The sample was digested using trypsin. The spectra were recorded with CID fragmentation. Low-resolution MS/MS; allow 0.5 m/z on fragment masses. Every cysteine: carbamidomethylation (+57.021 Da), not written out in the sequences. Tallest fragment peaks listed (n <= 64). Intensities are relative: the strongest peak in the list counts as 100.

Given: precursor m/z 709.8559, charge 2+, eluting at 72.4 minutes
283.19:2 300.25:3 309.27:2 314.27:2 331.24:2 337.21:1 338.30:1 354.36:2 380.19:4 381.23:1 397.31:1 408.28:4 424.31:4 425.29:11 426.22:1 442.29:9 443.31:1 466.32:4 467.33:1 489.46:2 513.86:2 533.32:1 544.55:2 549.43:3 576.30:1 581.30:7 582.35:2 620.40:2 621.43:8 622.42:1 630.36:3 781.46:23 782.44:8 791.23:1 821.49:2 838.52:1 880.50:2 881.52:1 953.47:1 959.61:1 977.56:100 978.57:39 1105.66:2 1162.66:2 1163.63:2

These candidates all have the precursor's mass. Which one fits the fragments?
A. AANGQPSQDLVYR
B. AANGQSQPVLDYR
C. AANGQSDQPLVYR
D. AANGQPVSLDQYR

Selected: D, AANGQPVSLDQYR.

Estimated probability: 99%
Fragment matches: 314.27 b4; 424.31 b5-H2O; 425.29 b5-NH3; 426.22 b5-NH3 M+1; 442.29 b5; 443.31 b5 M+1; 466.32 y3; 467.33 y3 M+1; 489.46 y8++; 581.30 y4; 582.35 y4 M+1; 621.43 b7-NH3; 622.42 b7-NH3 M+1; 781.46 y6; 782.44 y6 M+1; 838.52 b9; 880.50 y7; 881.52 y7 M+1; 977.56 y8; 978.57 y8 M+1; 1162.66 y10; 1163.63 y10 M+1